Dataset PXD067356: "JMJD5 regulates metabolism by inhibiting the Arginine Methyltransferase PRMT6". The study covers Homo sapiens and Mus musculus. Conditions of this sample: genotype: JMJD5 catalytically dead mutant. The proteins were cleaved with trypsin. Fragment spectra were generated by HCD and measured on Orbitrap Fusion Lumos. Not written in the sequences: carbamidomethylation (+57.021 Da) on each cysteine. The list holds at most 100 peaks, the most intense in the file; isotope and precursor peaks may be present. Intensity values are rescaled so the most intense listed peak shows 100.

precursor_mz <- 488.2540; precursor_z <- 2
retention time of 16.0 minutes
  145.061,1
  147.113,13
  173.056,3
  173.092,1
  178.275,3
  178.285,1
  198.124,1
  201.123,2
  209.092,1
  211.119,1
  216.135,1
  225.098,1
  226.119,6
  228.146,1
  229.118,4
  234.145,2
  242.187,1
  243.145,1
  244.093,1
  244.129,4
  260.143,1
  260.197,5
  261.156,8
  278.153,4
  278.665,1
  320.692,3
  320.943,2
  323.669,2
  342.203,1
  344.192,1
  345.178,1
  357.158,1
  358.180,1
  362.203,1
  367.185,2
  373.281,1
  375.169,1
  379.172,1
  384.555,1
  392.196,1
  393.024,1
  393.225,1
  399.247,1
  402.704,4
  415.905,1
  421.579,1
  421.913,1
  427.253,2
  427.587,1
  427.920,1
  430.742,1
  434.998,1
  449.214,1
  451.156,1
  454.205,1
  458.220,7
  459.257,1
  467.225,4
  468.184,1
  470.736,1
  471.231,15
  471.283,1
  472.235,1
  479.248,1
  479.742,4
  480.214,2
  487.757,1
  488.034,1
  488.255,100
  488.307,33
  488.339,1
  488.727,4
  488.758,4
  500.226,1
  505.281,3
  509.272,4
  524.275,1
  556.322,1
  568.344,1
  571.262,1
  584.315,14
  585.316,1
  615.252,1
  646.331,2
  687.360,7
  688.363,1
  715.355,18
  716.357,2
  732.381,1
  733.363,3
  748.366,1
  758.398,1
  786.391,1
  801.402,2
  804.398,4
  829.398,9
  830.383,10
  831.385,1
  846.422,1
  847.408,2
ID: ARGADLMNK (very likely)
Modified residues: none
Elemental formula: C39H70N14O13S
Calculated mass: 974.4967 Da
Precursor error: -3.4 ppm
Bonds covered: 5 of 8
Residues whose order the peaks leave open: A1-R2, G3-D5
Marked peaks:
mz,ion
488.255,parent^2
715.355,b(7)
471.231,b(5)
584.315,b(6)
147.113,y(1)
829.398,b(8)
261.156,y(2)
687.360,a(7)
244.129,y(2)-NH3
479.742,parent-NH3^2
229.118,internal DL
505.281,y(4)
801.402,a(8)
201.123,internal DL-CO
716.357,b(7)+i
748.366,y(7)
392.196,y(3)
211.119,b(2)-NH3
585.316,b(6)+i
244.093,internal GAD
243.145,y(2)-H2O
479.248,parent-H2O^2
472.235,b(5)+i
688.363,a(7)+i
358.180,b(7)^2
228.146,b(2)
556.322,a(6)
375.169,y(3)-NH3
454.205,b(5)-NH3